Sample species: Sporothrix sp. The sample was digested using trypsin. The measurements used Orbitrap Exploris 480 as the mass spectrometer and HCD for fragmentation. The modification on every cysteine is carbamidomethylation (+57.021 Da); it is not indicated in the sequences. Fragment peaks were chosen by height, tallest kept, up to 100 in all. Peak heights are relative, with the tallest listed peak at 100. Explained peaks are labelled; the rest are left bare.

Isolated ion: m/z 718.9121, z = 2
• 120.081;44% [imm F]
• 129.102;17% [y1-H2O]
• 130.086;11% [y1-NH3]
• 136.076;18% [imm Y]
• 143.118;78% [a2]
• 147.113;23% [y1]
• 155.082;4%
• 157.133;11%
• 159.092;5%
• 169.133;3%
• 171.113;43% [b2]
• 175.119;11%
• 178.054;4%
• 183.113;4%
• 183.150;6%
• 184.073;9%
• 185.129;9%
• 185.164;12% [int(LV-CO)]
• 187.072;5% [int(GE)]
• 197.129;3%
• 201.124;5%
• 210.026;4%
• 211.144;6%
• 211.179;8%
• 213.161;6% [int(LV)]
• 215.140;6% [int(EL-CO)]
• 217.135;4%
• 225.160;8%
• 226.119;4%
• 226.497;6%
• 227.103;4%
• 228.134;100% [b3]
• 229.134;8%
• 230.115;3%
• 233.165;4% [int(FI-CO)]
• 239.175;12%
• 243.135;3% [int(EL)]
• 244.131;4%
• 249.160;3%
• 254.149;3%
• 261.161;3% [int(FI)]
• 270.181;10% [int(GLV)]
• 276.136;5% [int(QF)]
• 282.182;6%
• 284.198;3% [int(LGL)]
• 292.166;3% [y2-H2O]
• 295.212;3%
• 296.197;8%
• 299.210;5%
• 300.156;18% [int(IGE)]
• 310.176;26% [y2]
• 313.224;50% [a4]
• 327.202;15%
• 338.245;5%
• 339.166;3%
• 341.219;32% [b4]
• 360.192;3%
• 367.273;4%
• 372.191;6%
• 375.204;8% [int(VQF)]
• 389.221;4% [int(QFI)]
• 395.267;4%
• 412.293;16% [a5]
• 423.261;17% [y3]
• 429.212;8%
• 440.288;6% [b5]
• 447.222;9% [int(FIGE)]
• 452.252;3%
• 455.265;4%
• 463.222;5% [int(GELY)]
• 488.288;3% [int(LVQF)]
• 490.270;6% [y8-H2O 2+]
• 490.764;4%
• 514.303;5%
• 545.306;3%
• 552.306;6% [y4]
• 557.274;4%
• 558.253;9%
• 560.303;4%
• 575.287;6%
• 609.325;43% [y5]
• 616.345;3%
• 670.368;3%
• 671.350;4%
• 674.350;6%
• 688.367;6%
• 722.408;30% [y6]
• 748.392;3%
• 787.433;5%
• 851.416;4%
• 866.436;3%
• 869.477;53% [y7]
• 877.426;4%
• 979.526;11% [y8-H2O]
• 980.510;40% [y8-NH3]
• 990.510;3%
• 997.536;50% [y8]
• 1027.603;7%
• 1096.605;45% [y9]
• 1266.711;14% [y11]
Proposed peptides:
1) GLGLVQFIGELYK: secure, 99%
Modifications: none | Calculated monoisotopic mass: 1435.8075 Da | Precursor error: +1.5 ppm | Matched intensity: 74% | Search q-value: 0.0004 | Observed mass: 1435.810 Da